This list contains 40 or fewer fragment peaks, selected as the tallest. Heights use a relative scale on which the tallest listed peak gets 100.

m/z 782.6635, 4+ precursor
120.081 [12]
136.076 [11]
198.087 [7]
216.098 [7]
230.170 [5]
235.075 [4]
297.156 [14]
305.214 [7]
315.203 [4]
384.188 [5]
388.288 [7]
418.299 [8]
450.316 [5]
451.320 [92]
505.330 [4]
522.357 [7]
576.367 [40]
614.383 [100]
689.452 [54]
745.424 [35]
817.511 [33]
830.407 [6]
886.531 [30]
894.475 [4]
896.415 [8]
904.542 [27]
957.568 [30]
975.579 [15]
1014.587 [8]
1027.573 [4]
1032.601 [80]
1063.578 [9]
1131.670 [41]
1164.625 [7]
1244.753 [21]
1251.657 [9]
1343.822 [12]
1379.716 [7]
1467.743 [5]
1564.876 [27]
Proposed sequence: (tmtpro)-ISALQSAGVIVSM(ox)SPAQLGTC(triox)MYK(tmtpro) (prob. 0.80); (tmtpro)-ISALQSAGVIVSMSP(ox)AQLGTC(triox)MYK(tmtpro) (prob. 0.10)
The fragments leave the site open.
Protein's organism: Rattus norvegicus | Precursor neutral mass: 3126.625 Da
Assigned peaks (top candidate): immonium Y = 136.076; int QS-H2O = 198.087; int QS = 216.098; int SM(ox) = 235.075; int PAQ = 297.156; cleaved tag = 305.214; int SPAQ = 384.188; b1 = 418.299; y1 = 451.320; b2 = 505.330; b3 = 576.367; y2 = 614.383; b4 = 689.452; y3 = 745.424; b5 = 817.511; b6-H2O = 886.531; y4 = 896.415; b6 = 904.542; b7-H2O = 957.568; b7 = 975.579; b8-H2O = 1014.587; b8 = 1032.601; b9 = 1131.670; b10 = 1244.753; b11 = 1343.822

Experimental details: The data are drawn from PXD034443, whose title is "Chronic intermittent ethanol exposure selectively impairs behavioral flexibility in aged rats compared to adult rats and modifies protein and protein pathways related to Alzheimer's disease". The biological material was derived from Rattus norvegicus. Recorded for this sample: material: hippocampus; time: young adult (8 weeks old at start); tmt mix: ethanol gavage and water gavage rats; fraction: 15. The proteins had been digested by trypsin. Acquired on Q Exactive HF.